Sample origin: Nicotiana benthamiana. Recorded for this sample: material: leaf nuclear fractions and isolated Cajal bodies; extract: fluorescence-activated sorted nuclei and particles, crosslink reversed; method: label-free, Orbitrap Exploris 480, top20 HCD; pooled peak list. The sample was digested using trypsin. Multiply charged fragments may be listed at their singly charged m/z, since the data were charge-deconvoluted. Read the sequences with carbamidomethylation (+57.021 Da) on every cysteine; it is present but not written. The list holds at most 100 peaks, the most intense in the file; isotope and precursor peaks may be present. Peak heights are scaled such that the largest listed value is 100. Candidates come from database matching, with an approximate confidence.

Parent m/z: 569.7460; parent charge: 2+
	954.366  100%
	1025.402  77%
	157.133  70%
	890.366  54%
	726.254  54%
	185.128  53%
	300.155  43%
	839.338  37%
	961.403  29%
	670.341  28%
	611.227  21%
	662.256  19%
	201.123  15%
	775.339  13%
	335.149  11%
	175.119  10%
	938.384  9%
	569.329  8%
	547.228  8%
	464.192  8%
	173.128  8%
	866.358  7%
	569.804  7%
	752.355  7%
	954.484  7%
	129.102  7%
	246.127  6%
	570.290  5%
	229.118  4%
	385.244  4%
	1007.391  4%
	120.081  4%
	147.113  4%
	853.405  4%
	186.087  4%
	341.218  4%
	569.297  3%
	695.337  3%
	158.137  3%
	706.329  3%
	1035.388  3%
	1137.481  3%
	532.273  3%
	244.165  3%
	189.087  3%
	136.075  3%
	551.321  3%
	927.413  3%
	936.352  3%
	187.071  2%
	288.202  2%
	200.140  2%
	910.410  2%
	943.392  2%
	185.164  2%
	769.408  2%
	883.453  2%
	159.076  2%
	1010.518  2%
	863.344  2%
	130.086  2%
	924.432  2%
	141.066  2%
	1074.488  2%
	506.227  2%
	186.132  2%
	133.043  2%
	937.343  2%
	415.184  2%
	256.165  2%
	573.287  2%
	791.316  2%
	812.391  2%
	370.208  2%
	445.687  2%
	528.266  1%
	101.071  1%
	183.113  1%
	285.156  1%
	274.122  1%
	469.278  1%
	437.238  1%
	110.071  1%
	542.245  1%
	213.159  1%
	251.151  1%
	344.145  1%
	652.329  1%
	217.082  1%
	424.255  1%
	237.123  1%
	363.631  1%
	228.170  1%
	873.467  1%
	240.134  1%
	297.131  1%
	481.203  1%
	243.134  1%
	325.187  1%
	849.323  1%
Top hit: IADLDM[+15.9949]ECR
Certainty: 99%
Formula: C44H75N13O18S2
Calculated monoisotopic mass: 1137.4794 Da
Precursor mass error: -1.8 ppm
Matched intensity: 75%
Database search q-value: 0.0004
Measured neutral mass: 1137.477 Da
Order taken from the database: none
Annotated peaks: 133.043 (Imm-C(cam)) | 157.133 (a2) | 158.137 (a2+i) | 159.076 (AD-CO internal) | 175.119 (y1) | 185.128 (b2) | 186.132 (b2+i) | 187.071 (AD internal) | 201.123 (DL-CO internal) | 229.118 (DL internal) | 300.155 (b3) | 335.149 (y2) | 344.145 (DLD internal) | 363.631 (y5^2) | 415.184 (ADLD internal) | 464.192 (y3) | 528.266 (b5) | 547.228 (y4-CH4SO) | 611.227 (y4) | 662.256 (y5-CH4SO) | 726.254 (y5) | 775.339 (y6-CH4SO) | 839.338 (y6) | 890.366 (y7-CH4SO) | 936.352 (y7-H2O) | 937.343 (y7-NH3) | 954.366 (y7) | 961.403 (y8-CH4SO) | 1007.391 (y8-H2O) | 1025.402 (y8)